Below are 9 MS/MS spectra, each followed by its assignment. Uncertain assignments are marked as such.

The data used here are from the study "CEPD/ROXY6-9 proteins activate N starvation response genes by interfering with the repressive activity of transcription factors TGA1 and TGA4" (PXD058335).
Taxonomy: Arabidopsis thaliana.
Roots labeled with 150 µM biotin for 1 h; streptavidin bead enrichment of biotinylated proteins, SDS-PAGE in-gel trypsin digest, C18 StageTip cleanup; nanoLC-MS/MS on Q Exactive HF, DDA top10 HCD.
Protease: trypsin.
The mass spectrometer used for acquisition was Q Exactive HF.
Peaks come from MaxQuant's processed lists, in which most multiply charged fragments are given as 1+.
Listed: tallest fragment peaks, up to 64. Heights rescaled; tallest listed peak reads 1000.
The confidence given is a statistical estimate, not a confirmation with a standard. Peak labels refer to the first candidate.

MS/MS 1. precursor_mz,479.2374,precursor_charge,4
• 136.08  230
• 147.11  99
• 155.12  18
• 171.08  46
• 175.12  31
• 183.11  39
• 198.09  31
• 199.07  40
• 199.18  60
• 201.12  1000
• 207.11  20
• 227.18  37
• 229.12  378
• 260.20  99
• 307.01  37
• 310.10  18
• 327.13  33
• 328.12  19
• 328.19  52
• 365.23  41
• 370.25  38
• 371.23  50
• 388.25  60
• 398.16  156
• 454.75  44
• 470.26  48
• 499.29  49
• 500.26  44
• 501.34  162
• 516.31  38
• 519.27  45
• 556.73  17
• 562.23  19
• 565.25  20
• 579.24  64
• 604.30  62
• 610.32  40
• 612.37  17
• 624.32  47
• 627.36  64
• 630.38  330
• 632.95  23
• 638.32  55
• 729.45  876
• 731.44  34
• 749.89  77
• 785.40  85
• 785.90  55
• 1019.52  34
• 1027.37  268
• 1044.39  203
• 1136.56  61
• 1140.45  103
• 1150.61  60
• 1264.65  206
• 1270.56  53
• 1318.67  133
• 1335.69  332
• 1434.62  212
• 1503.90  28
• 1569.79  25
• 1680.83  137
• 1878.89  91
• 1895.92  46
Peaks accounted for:
mz,ion
147.11,y1
260.20,y2
388.25,y3
516.31,y4
519.27,y8++
1150.61,y9
1264.65,y10
1335.69,y11
749.89,y12++
1569.79,y13
785.40,y13++
579.24,b5
1044.39,b9
1270.56,b11
370.25,y3-H2O
371.23,y3-NH3
499.29,y4-NH3
1019.52,y8-H2O
624.32,y10-NH3++
1318.67,y11-NH3
1680.83,y14-H2O
198.09,b2-H2O
199.07,b2-NH3
327.13,b3-H2O
328.12,b3-NH3
398.16,b4-H2O
1027.37,b9-NH3
1140.45,b10-NH3
136.08,imm Y
Putative peptide: QSEAYANIELLQQQIK and a calcium ion in place of two protons (+37.947 Da), position not fixed by the fragments
Match probability: 0.90

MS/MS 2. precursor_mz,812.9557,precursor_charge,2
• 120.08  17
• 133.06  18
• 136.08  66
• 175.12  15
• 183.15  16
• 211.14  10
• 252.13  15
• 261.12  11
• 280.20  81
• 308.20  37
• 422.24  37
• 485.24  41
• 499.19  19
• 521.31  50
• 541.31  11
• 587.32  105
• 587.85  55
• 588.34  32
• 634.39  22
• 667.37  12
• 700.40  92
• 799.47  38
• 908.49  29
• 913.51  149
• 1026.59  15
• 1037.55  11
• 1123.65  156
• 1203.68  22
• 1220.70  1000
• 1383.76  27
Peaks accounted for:
mz,ion
175.12,y1
587.32,y5
700.40,y6
799.47,y7
913.51,y8
1026.59,y9
1123.65,y10
1220.70,y11
1383.76,y12
1203.68,y11-NH3
485.24,b4-NH3
908.49,b8-NH3
183.15,int(PI-CO)
211.14,int(PI)
261.12,int(YP)
308.20,int(PPI)
422.24,int(PPIN)
521.31,int(PPINV)
634.39,int(PPINVL)
136.08,imm Y
Putative peptide: QIYPPINVLPSLS(fo)R
Match probability: 0.45
Lower-ranked matches: QIYPPINVLPS(fo)LSR, 0.45

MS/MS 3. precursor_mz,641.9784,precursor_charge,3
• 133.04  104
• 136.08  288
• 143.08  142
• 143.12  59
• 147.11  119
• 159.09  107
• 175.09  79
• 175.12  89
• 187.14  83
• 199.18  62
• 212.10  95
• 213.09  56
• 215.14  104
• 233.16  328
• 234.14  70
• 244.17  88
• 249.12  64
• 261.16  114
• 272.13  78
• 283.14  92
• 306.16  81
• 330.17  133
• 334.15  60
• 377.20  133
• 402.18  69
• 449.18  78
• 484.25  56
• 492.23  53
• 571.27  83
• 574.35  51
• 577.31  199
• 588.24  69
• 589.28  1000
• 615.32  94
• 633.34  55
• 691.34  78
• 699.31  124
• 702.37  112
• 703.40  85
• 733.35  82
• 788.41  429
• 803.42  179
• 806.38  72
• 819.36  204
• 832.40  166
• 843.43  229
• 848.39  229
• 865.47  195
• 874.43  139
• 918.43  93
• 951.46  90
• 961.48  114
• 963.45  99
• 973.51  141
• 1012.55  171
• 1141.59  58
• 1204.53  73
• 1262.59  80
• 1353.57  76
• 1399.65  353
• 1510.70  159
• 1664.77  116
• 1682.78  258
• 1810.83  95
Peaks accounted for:
mz,ion
147.11,y1
377.20,y3
492.23,y4
589.28,y5
702.37,y6
803.42,y7
963.45,y8
1262.59,y11
1810.83,y15
261.16,b2
848.39,b7
961.48,b8
571.27,y5-H2O
1204.53,b10-H2O
233.16,a2
402.18,int(TFH(ox))
133.04,imm C(cam)
Putative peptide: LFTFH(ox)ADIC(cam)TLPDTEK
Match probability: 0.70

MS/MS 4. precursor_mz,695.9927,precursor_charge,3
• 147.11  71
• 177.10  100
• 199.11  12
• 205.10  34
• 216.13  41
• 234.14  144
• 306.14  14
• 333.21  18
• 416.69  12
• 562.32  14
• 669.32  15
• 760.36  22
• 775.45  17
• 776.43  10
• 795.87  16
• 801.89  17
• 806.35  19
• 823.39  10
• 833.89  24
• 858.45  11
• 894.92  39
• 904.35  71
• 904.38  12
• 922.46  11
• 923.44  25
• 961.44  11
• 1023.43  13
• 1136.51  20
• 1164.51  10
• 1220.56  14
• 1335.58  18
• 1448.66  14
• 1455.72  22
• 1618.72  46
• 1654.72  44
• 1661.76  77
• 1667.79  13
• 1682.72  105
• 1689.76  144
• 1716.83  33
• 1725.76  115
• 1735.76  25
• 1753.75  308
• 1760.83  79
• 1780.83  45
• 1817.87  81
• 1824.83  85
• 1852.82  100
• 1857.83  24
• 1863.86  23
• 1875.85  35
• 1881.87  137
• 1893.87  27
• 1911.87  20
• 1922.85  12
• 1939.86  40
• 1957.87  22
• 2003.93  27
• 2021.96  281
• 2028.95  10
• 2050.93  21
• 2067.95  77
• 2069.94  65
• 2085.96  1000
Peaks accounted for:
mz,ion
147.11,y1
234.14,y2
333.21,y3
562.32,y6
922.46,y10
1335.58,y13
1448.66,y14
760.36,y15++
833.89,y16++
1780.83,y17
1881.87,y18
2028.95,y19
205.10,b2
306.14,b3
904.35,b8
1164.51,b10
1682.72,b16
1753.75,b17
1852.82,b18
1939.86,b19
216.13,y2-H2O
1455.72,y15-CH4SO
801.89,y16-CH4SO++
1716.83,y17-CH4SO
1817.87,y18-CH4SO
1863.86,y18-H2O
1618.72,b16-CH4SO
1689.76,b17-CH4SO
1735.76,b17-H2O
1875.85,b19-CH4SO
1922.85,b19-NH3
177.10,a2
1136.51,a10
1654.72,a16
1725.76,a17
1824.83,a18
1911.87,a19
2085.96,p
Putative peptide: GFTNFALDFLM(ox)GGVSAAVSK with a calcium ion in place of two protons (+37.947 Da); the site is not settled
Match probability: 0.90

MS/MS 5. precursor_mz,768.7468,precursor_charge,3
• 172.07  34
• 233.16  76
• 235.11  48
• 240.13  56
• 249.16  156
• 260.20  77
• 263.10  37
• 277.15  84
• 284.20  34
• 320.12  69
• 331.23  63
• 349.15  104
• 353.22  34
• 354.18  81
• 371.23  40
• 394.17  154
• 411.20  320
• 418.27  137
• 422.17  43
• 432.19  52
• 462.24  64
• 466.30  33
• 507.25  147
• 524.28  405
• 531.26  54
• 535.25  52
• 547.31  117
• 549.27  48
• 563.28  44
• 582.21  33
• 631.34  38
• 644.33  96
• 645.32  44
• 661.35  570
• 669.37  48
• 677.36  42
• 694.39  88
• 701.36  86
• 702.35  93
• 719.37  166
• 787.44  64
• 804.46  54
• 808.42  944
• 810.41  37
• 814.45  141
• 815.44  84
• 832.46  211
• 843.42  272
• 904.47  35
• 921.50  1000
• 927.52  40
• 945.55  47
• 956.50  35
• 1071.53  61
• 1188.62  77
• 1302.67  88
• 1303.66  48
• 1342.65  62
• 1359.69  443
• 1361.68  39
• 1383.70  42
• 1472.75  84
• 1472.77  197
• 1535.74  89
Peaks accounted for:
mz,ion
260.20,y2
331.23,y3
418.27,y4
547.31,y5
661.35,y6
808.42,y7
921.50,y8
1188.62,y11
1302.67,y12
1359.69,y13
1472.77,y14
277.15,b2
462.24,b4
563.28,b5
719.37,b7
832.46,b8
945.55,b9
904.47,y8-NH3
644.33,b6-H2O
645.32,b6-NH3
701.36,b7-H2O
702.35,b7-NH3
814.45,b8-H2O
815.44,b8-NH3
249.16,a2
804.46,a8
172.07,int(GN)
284.20,int(GII)
349.15,int(YGQ)
371.23,int(TVGI)
Putative peptide: IYGQTVGIIGNN(-nh3)GILFNESALK
Match probability: 0.50
Lower-ranked matches: IYGQTVGIIGN(-nh3)NGILFNESALK, 0.20

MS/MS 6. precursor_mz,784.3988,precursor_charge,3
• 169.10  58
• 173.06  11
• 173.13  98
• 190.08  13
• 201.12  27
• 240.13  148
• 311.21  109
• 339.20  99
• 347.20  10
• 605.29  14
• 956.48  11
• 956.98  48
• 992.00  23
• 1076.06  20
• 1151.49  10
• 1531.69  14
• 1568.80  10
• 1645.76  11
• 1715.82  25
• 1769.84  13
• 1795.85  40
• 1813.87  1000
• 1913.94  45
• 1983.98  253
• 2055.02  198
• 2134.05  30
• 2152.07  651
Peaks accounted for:
mz,ion
347.20,y3
605.29,y5
1531.69,y14
1715.82,y16
956.48,y18++
992.00,y19++
1076.06,y21++
201.12,b2
1795.85,y17-NH3
2134.05,y21-NH3
173.13,a2
Putative peptide: TVPAAVPAIVFLSGGQSEEEATR with a sodium ion in place of a proton (+21.982 Da); the site is not settled
Match probability: 0.40

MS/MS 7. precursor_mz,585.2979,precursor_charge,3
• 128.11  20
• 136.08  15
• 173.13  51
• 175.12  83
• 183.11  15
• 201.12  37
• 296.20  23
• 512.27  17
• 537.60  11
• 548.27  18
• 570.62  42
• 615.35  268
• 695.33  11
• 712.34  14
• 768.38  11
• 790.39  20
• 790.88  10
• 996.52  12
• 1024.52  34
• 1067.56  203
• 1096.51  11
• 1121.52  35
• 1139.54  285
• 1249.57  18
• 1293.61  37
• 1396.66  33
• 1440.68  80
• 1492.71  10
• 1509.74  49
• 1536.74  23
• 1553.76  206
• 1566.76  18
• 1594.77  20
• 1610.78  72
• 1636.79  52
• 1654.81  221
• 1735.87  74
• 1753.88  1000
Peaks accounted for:
mz,ion
175.12,y1
615.35,y5
1293.61,y11
1440.68,y12
1553.76,y13
1654.81,y14
201.12,b2
1139.54,b10
1536.74,y13-NH3
768.38,y13-H2O++
1636.79,y14-H2O
183.11,b2-H2O
296.20,b3-H2O
1121.52,b10-H2O
173.13,a2
1753.88,p
Putative peptide: VTLFLNLANDPTIER with a calcium ion in place of two protons (+37.947 Da); the site is not settled
Match probability: 0.40

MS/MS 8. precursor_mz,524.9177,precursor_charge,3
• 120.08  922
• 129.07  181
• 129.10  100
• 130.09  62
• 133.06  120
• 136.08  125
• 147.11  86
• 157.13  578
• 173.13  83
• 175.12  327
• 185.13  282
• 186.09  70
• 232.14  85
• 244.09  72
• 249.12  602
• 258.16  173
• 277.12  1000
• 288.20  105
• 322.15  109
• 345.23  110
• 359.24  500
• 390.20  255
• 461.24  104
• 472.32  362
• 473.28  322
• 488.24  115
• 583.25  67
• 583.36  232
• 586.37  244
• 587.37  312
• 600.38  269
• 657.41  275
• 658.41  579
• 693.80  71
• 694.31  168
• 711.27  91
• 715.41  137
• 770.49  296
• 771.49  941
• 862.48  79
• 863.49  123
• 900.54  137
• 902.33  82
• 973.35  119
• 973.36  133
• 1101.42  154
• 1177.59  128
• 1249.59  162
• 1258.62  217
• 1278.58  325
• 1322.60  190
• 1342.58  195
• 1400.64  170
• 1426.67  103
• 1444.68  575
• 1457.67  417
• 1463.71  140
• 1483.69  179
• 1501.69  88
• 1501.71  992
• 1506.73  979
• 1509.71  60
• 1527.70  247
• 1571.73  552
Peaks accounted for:
mz,ion
175.12,y1
288.20,y2
359.24,y3
472.32,y4
600.38,y5
715.41,y6
862.48,y7
1444.68,y12
1501.71,y13
129.07,b2
186.09,b3
711.27,b7
973.36,b9
1101.42,b10
583.36,y5-NH3
1426.67,y12-H2O
1483.69,y13-H2O
120.08,imm F
Putative peptide: AGGEC(cam)LTFDQLALR, carrying a sodium ion in place of a proton (+21.982 Da) at an undetermined site
Match probability: 0.90

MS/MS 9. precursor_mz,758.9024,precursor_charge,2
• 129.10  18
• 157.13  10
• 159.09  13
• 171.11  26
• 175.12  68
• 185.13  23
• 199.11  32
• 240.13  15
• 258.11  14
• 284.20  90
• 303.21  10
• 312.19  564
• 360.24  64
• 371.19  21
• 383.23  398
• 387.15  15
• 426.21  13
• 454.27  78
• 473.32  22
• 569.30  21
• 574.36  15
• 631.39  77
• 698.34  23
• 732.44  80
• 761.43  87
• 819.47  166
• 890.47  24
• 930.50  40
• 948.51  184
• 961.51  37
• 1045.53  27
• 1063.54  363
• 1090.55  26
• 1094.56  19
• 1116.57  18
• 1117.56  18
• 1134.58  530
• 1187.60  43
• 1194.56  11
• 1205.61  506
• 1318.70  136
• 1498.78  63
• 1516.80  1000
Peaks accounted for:
mz,ion
175.12,y1
303.21,y2
360.24,y3
473.32,y4
574.36,y5
631.39,y6
732.44,y7
819.47,y8
948.51,y9
1063.54,y10
1134.58,y11
1205.61,y12
1318.70,y13
199.11,b2
312.19,b3
383.23,b4
454.27,b5
569.30,b6
698.34,b7
930.50,y9-H2O
1045.53,y10-H2O
1116.57,y11-H2O
1117.56,y11-NH3
1187.60,y12-H2O
171.11,a2
284.20,a3
1516.80,p
157.13,int(LA-CO)
185.13,int(LA)
258.11,int(AAD)
371.19,int(LAAD)
387.15,int(AADE)
Putative peptide: (fo)-GILAADESTGTIGKR
Match probability: 0.90
PTMs: formylation on the N-terminus
Monoisotopic mass: 1515.7893 Da
Precursor error: +0.6 ppm
Share of listed intensity explained: 94%